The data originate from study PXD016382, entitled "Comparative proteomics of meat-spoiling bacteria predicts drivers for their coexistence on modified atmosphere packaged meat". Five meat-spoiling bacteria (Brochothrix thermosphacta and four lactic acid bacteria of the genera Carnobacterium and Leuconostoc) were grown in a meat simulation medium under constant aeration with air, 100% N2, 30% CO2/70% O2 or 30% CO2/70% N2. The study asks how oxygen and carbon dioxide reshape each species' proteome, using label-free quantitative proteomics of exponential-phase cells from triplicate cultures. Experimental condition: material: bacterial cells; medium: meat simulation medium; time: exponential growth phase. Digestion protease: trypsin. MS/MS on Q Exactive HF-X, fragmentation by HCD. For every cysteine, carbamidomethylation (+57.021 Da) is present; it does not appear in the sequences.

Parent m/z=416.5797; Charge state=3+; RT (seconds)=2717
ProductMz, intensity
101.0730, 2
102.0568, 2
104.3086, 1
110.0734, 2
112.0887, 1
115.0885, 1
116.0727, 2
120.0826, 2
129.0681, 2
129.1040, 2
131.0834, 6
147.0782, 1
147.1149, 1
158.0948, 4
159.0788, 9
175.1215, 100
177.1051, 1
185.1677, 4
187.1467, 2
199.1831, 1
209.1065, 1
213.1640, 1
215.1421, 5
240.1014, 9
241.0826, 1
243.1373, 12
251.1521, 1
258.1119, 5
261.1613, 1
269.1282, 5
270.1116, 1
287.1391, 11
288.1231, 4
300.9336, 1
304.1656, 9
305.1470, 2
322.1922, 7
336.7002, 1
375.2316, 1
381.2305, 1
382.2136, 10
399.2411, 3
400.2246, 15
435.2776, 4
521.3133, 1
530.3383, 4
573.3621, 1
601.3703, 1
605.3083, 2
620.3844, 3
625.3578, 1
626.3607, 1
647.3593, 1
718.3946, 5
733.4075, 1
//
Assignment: LAHLPDALIER (prob. 99%)
Modifications: none | Elemental formula: C56H94N16O16 | Precursor error: +11.1 ppm | Intensity explained: 67% | Protein: DNA mismatch repair protein MutS (mutS, A0A1D2LYB1) | Residues whose order the peaks leave open: L1-H3, P5-D6
Matched peaks:
175.12 y1
304.17 y2
530.34 y4
601.37 y5
322.19 b3
435.28 b4
647.36 b6
718.39 b7
158.09 y1-NH3
287.14 y2-NH3
399.24 y3-H2O
400.22 y3-NH3
209.11 internal AH
215.14 internal IE-CO
243.14 internal IE
251.15 internal HL
102.06 imm E
110.07 imm H
112.09 imm R-NH3